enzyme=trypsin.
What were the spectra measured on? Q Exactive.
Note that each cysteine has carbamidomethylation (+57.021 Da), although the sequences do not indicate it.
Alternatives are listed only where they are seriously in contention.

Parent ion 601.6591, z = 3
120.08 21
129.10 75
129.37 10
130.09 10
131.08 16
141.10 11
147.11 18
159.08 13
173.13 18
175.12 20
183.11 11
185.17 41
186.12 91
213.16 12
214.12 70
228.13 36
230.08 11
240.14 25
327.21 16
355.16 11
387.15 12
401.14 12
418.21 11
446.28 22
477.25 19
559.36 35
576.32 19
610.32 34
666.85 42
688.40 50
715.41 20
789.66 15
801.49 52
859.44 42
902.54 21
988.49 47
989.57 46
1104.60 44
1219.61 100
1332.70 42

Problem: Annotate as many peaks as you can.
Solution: 147.11 (y1 +K); 446.28 (y4 +NGK); 559.36 (y5 +I); 688.40 (y6 +E); 801.49 (y7 +L); 902.54 (y8 +T); 989.57 (y9 +S); 1104.60 (y10 +D); 1219.61 (y11 +D); 610.32 (y11²⁺); 1332.70 (y12 +I); 666.85 (y12²⁺); 129.10 (y1-H2O); 130.09 (y1-NH3); 240.14 (b3-H2O); 355.16 (b4-NH3); 185.17 (int. VI-CO); 186.12 (int. GK); 213.16 (int. VI); 214.12 (int. NV); 228.13 (int. IN); 327.21 (int. INV)

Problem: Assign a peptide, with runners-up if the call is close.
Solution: {"GSINVIDDSTLEINGKK": 0.99}

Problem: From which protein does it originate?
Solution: Glyceraldehyde-3-phosphate dehydrogenase GAPCP1, chloroplastic (GAPCP1, Q9SAJ6), residues 141 to 157; number of other genes with the same peptide: 2.